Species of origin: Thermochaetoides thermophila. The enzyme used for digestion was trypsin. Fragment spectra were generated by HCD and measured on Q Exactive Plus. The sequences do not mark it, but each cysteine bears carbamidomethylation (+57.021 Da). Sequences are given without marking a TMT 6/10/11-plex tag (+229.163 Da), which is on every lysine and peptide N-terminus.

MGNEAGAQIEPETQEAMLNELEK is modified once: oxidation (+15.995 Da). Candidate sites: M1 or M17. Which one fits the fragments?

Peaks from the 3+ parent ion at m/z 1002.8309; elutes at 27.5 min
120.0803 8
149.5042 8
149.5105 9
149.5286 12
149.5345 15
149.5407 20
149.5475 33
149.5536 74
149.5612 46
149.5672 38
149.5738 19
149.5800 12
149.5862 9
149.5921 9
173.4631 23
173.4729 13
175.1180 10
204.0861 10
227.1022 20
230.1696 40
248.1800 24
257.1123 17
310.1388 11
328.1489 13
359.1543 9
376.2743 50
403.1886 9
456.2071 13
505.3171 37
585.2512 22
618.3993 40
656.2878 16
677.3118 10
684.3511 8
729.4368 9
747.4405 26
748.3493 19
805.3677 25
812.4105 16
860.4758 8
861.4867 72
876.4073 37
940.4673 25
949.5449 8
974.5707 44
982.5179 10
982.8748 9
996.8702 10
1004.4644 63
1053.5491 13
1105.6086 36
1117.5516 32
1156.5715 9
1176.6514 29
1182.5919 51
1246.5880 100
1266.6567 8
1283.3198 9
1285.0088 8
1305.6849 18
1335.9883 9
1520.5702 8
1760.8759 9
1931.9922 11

Supporting ion data: b7+ at 876.4073, b8+ at 1004.4644 and b10+ at 1246.5880. Fit: M1, not M17. The location is M1: M[Oxidation]GNEAGAQIEPETQEAMLNELEK.

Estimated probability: 0.99
Peak identities:
227.10 int EP
230.17 cleaved tag
310.14 int PET-H2O
328.15 int PET
359.15 int ETQ
376.27 y1+
456.21 int PETQ
505.32 y2+
585.25 int PETQE
618.40 y3+
656.29 int PETQEA
677.31 b4+
684.35 b5-CH4SO+
729.44 y4-H2O+
747.44 y4+
748.35 b5+
805.37 b6+
812.41 b7-CH4SO+
861.49 y5+
876.41 b7+
940.47 b8-CH4SO+
974.57 y6+
1004.46 b8+
1053.55 b9-CH4SO+
1105.61 y7+
1117.55 b9+
1156.57 y19-H2O++
1176.65 y8+
1182.59 b10-CH4SO+
1246.59 b10+
1305.68 y9+
1760.88 y13+